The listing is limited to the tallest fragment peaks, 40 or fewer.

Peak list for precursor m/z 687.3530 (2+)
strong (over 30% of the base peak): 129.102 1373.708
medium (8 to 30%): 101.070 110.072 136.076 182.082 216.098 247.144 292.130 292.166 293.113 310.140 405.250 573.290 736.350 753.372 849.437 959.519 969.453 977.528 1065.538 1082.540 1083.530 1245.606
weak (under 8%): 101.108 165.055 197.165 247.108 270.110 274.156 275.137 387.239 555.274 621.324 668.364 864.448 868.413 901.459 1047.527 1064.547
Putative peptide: KYLTDDKLSQY (0.99)
Modifications: none; Molecular formula: C62H96N14O21; Precursor mass error: +2.9 ppm; Intensity explained: 53%; Bonds covered: 10 of 10; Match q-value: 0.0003; Precursor neutral mass: 1372.691 Da; Stretches of unproven order: none
Ion assignments: 182.082 [y1], 310.140 [y2], 753.372 [y6], 868.413 [y7], 969.453 [y8], 1082.540 [y9], 1245.606 [y10], 292.166 [b2], 405.250 [b3], 621.324 [b5], 736.350 [b6], 864.448 [b7], 977.528 [b8], 292.130 [y2-18], 293.113 [y2-17], 274.156 [b2-18], 275.137 [b2-17], 387.239 [b3-18], 959.519 [b8-18], 1047.527 [b9-17], 101.108 [a1], 216.098 [int. SQ], 101.070 [Imm-Q], 136.076 [Imm-Y]

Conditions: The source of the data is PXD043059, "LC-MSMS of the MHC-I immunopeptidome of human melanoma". The sample is from Homo sapiens. Sample details: extract: MHC class I immunoprecipitated peptides. The samples were not digested with a protease. The peptides were measured on orbitrap.